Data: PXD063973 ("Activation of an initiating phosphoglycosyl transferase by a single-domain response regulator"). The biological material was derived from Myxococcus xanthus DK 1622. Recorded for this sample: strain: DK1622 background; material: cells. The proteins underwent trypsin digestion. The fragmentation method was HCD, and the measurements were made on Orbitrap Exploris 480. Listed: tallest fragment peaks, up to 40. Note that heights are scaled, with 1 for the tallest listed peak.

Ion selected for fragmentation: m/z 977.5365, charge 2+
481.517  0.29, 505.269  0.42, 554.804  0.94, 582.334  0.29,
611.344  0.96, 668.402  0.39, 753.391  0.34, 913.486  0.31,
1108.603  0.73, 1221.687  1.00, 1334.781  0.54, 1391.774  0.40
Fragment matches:
mz,ion
582.334,b6
505.269,b10(2+)
1108.603,b11 +V
554.804,b11(2+)
1221.687,b12 +I
611.344,b12(2+)
1334.781,b13 +L
1391.774,b14 +G
Candidate peptides:
  AGVKPEAVQEVILGC(cam)VLTA (more likely than not, 80%)